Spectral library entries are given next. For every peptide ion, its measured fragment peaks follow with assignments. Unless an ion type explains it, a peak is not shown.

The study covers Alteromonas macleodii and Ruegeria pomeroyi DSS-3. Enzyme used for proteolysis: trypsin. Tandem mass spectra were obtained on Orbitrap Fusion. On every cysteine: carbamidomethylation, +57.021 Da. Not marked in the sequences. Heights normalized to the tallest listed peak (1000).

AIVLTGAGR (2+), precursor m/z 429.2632
    157.133	1000 <a2>
    158.092	119 <y1-NH3>
    159.076	43 <internal TG>
    175.119	312 <y1>
    185.128	848 <b2>
    185.164	389 <internal IV-CO>
    187.144	875 <internal LT-CO>
    213.159	186 <internal IV>
    215.114	79 <y2-NH3>
    215.138	173 <internal LT>
    230.113	28 <internal TGA>
    232.139	31 <y2>
    254.148	30 <internal LTG-H2O>
    272.159	35 <internal LTG>
    278.663	53 <y6-H2O(2+)>
    284.196	285 <b3>
    303.177	43 <y3>
    314.208	30 <internal VLT>
    328.197	73 <y7-H2O(2+)>
    343.171	56 <y4-NH3>
    360.198	393 <y4>
    443.232	32 <y5-H2O>
    444.219	66 <y5-NH3>
    461.245	1000 <y5>
    556.319	83 <y6-H2O>
    557.308	47 <y6-NH3>
    574.329	916 <y6>
    655.386	57 <y7-H2O>
    673.397	996 <y7>
Confidence: high

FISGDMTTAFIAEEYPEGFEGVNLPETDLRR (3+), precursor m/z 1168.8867
    175.119	190 <y1>
    201.124	31 <internal IS>
    227.102	19 <internal PE>
    233.165	1000 <a2>
    260.087	118 <internal SGD>
    261.160	259 <b2>
    348.191	39 <b3>
    443.743	155 <y7(2+)>
    444.303	215 <y3>
    500.280	26 <y8(2+)>
    520.241	31 <b5>
    801.914	91 <y14(2+)>
    869.443	34 <y7-NH3>
    886.475	29 <y7>
    914.965	164 <y16(2+)>
    924.413	27 <b9>
    996.507	118 <y17(2+)>
    1053.464	26 <b10-H2O>
    1061.008	86 <y18(2+)>
    1116.531	26 <y19-H2O(2+)>
    1125.540	69 <y19(2+)>
    1161.051	292 <y20(2+)>
    1217.614	157 <y21(2+)>
    1291.147	207 <y22(2+)>
    1291.639	391 <y22(2+)+i>
    1326.658	198 <y23(2+)>
    1377.175	230 <y24(2+)>
    1427.691	248 <y25(2+)>
    1550.733	31 <y27(2+)>
    1551.222	90 <y27(2+)+i>
    1579.261	73 <y28(2+)>
    1613.764	61 <y29-H2O(2+)>
    1622.762	565 <y29(2+)>
    1679.305	36 <y30(2+)>
    1811.911	32 <y16-NH3>
Confidence: high

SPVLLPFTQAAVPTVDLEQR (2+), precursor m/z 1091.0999
    157.097	18 <a2>
    169.133	77 <internal PV-CO>
    175.119	20 <y1>
    185.092	56 <b2>
    197.128	92 <internal PV>
    201.123	14 <internal TV>
    217.133	45 <internal PF-CO>
    245.130	19 <internal PF>
    256.167	11 <a3>
    266.149	85 <b3-H2O>
    280.164	19 <internal VPT-H2O>
    284.160	381 <b3>
    298.174	12 <internal VPT>
    303.176	92 <y2>
    310.212	91 <internal PVL>
    328.166	12 <internal PFT-H2O>
    346.178	24 <internal PFT>
    369.250	123 <a4>
    379.237	71 <b4-H2O>
    397.244	486 <b4>
    423.296	23 <internal PVLL>
    432.221	19 <y3>
    474.235	43 <internal PFTQ>
    482.332	100 <a5>
    492.319	51 <b5-H2O>
    510.328	219 <b5>
    545.306	155 <y4>
    616.307	61 <internal PFTQAA>
    660.337	20 <y5>
    957.498	436 <y8>
    1056.570	125 <y9>
    1127.604	141 <y10>
    1198.647	113 <y11>
    1309.690	20 <y12-NH3>
    1326.696	64 <y12>
    1427.756	81 <y13>
    1574.804	22 <y14>
    1575.808	40 <y14+i>
    1654.855	51 <y15-NH3>
    1671.870	1000 <y15>
    1784.947	67 <y16>
    1898.035	20 <y17>
Confidence: high

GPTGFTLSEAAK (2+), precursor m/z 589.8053
    155.081	1000 <b2>
    201.123	225 <y2-NH3>
    218.150	301 <y2>
    228.134	234 <a3>
    238.117	250 <b3-H2O>
    256.129	391 <b3>
    289.187	338 <y3>
    295.139	207 <b4-H2O>
    418.228	194 <y4>
    503.764	200 <y10-H2O(2+)>
    505.262	566 <y5>
    618.348	378 <y6>
    719.394	983 <y7>
    866.459	398 <y8>
    923.481	865 <y9>
    1024.528	748 <y10>
Confidence: high

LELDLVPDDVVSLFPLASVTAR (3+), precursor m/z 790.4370
    169.097	23 <internal VS-H2O>
    175.119	120 <y1>
    183.149	116 <internal PL-CO>
    187.109	28 <internal VS>
    201.123	40 <internal SL>
    211.144	46 <internal PL>
    213.087	25 <internal PD>
    215.139	100 <a2>
    229.117	36 <internal LD>
    243.134	158 <b2>
    282.180	40 <internal PLA>
    328.112	183 <internal PDD>
    330.178	29 <y3-NH3>
    342.203	36 <internal LDL>
    407.742	109 <y8(2+)>
    427.182	190 <internal VPDD>
    471.245	109 <b4>
    526.248	83 <internal PDDVV>
    533.303	97 <y5>
    584.329	43 <b5>
    604.338	229 <y6>
    613.282	36 <internal PDDVVS>
    683.399	177 <b6>
    717.422	41 <y7>
    814.479	1000 <y8>
    961.538	251 <y9>
    1010.511	45 <b9>
    1074.634	46 <y10>
    1161.665	176 <y11>
    1260.725	86 <y12>
Confidence: high